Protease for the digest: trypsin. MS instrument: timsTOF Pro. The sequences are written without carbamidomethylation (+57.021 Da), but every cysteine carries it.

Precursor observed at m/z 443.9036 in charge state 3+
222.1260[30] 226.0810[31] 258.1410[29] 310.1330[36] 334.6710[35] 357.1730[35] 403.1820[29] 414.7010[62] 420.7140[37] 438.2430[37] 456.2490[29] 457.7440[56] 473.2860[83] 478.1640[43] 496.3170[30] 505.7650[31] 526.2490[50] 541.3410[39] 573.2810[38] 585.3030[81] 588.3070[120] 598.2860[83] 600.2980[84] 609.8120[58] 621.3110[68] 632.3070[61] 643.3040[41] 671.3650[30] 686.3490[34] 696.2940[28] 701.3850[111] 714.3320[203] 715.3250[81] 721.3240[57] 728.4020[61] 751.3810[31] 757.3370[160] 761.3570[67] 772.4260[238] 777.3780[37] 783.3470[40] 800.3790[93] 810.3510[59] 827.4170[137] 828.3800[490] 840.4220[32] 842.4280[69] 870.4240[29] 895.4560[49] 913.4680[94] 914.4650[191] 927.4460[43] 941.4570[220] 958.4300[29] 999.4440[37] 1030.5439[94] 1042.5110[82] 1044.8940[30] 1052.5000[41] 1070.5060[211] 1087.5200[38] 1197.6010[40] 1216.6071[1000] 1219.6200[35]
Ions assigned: 632.31 = y5, 761.36 = y6, 1030.54 = y8, 573.28 = y9 2+, 1216.61 = y10, 456.25 = b4, 827.42 = b7, 941.46 = b8, 258.14 = y2-H2O, 600.30 = y10-NH3 2+, 438.24 = b4-H2O, 913.47 = a8, 357.17 = internal ENL
Proposed peptide: IADRIEENLEK [0.99]
Modified residues: none
Calculated monoisotopic mass: 1328.6936 Da
Mass error: -3.5 ppm
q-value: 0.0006